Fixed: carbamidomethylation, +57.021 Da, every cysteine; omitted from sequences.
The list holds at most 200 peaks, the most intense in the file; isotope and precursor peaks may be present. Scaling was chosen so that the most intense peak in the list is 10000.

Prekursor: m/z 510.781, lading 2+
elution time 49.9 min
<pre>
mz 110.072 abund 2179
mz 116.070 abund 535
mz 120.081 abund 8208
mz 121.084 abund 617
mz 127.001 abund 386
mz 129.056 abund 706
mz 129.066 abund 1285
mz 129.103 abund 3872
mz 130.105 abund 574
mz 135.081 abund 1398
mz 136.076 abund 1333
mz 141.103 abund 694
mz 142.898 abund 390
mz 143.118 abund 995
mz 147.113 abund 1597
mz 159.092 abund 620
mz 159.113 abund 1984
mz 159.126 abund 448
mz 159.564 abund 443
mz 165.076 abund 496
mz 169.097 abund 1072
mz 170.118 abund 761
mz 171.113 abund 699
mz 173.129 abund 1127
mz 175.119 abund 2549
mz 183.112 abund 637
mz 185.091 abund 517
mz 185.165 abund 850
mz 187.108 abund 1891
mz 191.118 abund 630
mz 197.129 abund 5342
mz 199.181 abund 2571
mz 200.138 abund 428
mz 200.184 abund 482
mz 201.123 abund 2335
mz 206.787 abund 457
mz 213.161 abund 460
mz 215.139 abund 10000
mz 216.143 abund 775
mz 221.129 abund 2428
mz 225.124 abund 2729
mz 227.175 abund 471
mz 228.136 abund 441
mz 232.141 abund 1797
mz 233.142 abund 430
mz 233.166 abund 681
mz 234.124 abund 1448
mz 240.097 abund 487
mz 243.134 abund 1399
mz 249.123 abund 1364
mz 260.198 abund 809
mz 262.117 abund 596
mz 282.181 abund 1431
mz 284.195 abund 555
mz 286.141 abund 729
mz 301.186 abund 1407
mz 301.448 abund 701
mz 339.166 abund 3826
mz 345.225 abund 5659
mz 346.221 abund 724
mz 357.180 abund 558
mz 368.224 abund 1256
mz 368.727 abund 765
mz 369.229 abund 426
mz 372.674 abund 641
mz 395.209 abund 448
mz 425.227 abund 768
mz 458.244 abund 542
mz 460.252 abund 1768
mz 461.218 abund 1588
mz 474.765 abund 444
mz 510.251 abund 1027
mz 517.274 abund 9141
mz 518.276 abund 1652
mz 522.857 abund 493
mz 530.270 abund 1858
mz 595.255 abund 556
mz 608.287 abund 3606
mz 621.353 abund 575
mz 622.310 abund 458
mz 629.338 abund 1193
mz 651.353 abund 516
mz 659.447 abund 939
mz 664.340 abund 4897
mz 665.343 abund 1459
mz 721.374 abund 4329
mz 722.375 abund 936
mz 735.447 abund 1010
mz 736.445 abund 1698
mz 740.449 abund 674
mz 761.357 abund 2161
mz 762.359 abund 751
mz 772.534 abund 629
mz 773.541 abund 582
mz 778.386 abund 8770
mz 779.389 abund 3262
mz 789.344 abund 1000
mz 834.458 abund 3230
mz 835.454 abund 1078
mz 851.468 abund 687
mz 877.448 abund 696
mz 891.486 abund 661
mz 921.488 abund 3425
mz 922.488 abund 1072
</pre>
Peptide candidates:
1) VSLLFCGPK - 99%
Molecular formula: C47H77N11O12S
Calculated monoisotopic mass: 1019.5474 Da
Bond coverage: 7 of 8
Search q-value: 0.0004
Protein's organism: Danio rerio
Measured neutral mass: 1019.547 Da
Residues whose order the peaks leave open: G7-P8
Peaks accounted for: F immonium (120.081) | F immonium isotope (121.084) | y1-H2O (129.103) | y1-H2O isotope (130.105) | y1 (147.113) | a2 (159.113) | b2-H2O (169.097) | b2 (187.108) | b3-H2O (282.181) | y3 (301.186) | y4 (461.218) | y5 (608.287) | y6 (721.374) | y6 isotope (722.375) | y7 (834.458) | y7 isotope (835.454) | y8 (921.488) | y8 isotope (922.488)

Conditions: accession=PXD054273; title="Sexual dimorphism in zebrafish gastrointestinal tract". Material from Danio rerio was analysed. Sample conditions: material: gastrointestinal tract. Enzyme: trypsin. Fragmentation by HCD; spectra measured on Q Exactive HF.